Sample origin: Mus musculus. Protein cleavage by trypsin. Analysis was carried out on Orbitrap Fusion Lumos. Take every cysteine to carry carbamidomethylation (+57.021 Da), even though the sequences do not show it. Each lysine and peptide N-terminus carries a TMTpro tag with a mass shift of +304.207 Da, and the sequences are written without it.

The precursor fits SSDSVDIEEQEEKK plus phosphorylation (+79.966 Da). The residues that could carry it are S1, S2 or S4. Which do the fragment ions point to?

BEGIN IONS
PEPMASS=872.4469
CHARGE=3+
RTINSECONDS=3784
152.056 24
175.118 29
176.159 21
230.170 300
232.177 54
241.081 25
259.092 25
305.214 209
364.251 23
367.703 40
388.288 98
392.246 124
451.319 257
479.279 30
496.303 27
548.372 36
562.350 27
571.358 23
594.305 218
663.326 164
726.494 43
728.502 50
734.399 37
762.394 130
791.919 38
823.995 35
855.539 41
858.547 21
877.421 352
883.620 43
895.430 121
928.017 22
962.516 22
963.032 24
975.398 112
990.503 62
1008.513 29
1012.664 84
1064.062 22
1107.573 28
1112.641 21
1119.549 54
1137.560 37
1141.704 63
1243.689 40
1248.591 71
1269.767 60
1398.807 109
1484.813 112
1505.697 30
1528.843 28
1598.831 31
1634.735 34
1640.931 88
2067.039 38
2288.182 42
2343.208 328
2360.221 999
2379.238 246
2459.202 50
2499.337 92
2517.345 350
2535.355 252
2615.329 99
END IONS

The modification is placed on S4, which gives SSDS(ph)VDIEEQEEKK. Agreement with b2 at 479.279 and b3 at 594.305 is found for S4 but not for S2. Putting the modification on S4 matches b1 at 392.246, b2 at 479.279 and b3 at 594.305; putting it on S1 does not.

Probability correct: 0.99
Peaks accounted for: 451.319 is y1 | 883.620 is y2 | 1012.664 is y3 | 1141.704 is y4 | 571.358 is y4 2+ | 1269.767 is y5 | 1398.807 is y6 | 1640.931 is y8 | 928.017 is y10 2+ | 392.246 is b1 | 479.279 is b2 | 594.305 is b3 | 975.398 is b6 | 562.350 is y4-H2O 2+ | 663.326 is b4-H3PO4 | 762.394 is b5-H3PO4 | 877.421 is b6-H3PO4 | 990.503 is b7-H3PO4 | 1119.549 is b8-H3PO4 | 1248.591 is b9-H3PO4 | 1505.697 is b11-H3PO4 | 1634.735 is b12-H3PO4 | 2067.039 is b13-H3PO4 | 364.251 is a1 | 2615.329 is p | 305.214 is whole tag